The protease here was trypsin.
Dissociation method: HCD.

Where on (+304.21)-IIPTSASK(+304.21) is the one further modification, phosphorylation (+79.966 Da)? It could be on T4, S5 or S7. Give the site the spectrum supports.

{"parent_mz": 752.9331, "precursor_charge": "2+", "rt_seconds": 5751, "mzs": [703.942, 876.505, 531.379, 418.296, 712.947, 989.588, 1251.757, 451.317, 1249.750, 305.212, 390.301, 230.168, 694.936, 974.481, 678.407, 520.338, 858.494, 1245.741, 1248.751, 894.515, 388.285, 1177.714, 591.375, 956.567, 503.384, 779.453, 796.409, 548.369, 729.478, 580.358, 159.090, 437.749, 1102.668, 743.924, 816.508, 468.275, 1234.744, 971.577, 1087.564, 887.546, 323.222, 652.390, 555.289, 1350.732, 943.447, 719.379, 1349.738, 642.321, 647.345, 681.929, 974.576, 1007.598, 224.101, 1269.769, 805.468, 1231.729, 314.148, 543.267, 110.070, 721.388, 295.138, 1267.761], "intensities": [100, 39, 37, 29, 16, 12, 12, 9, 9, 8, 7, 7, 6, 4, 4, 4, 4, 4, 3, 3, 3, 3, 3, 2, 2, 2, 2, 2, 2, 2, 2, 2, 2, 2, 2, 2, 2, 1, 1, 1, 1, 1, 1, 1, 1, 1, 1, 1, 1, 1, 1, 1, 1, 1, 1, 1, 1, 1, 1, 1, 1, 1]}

With the modification at S7, the peptide reads (+304.21)-IIPTSAS(+79.97)K(+304.21). b5 at 816.508 and b6 at 887.546 can be matched with the modification on S7, but not with it on S5. Ion(s) b4 at 729.478, b5 at 816.508 and b6 at 887.546: match for S7, no match for T4.

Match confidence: near certain, 99%
Assigned peaks: 703.94 = precursor-H3PO4 2+ | 876.51 = y6-H3PO4 | 531.38 = b2 | 418.30 = b1 | 989.59 = y7-H3PO4 | 451.32 = y1 | 305.21 = cleaved tag | 390.30 = a1 | 974.48 = y6 | 678.41 = y4-H3PO4 | 520.34 = y2-H3PO4 | 591.38 = y3-H3PO4 | 956.57 = b7-H3PO4 | 503.38 = a2 | 779.45 = y5-H3PO4 | 729.48 = b4 | 743.92 = precursor-H2O 2+ | 816.51 = b5 | 1087.56 = y7 | 887.55 = b6